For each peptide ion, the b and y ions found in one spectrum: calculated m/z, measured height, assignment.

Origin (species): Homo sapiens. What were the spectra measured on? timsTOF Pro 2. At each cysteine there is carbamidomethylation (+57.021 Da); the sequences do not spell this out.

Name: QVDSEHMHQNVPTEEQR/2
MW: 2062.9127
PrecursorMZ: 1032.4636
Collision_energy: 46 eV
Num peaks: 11
432.220 79 y3
662.310 100 y5
696.295 36 b6
759.363 28 y6
858.432 53 y7
964.394 58 b8
1100.533 53 y9
1206.496 17 b10
1237.592 26 y10
1305.564 78 b11
1505.691 32 y12

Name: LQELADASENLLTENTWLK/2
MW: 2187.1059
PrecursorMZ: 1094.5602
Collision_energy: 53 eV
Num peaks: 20
242.150 100 b2
260.197 77 y2
371.193 77 b3
446.276 45 y3
484.277 50 b4
547.324 33 y4
555.314 27 b5
661.367 45 y5
670.341 60 b6
790.409 57 y6
891.457 44 y7
1004.541 37 y8
1071.495 42 b10
1117.625 19 y9
1184.579 40 b11
1297.663 28 b12
1360.711 36 y11
1447.743 34 y12
1518.780 9 y13
1633.807 13 y14

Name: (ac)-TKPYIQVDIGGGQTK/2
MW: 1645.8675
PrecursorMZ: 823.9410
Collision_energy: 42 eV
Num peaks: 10
490.262 38 y5
547.283 59 y6
660.367 61 y7
773.419 100 b6
775.394 46 y8
874.463 57 y9
987.515 58 b8
1002.521 45 y10
1115.605 58 y11
1375.722 49 y13

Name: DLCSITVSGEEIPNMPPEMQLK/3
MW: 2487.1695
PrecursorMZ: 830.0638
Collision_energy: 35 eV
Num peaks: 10
476.181 63 b4
592.794 53 y10++
745.391 31 y6
778.378 63 y13++
842.444 59 y7
973.485 100 y8
1062.477 25 b10
1184.580 33 y10
1191.520 26 b11
1297.664 33 y11

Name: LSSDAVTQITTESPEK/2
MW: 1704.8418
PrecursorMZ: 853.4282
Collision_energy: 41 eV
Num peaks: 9
373.208 93 y3
460.240 74 y4
474.219 67 b5
589.283 88 y5
791.378 89 y7
802.394 76 b8
1032.521 100 y9
1133.568 74 y10
1232.637 95 y11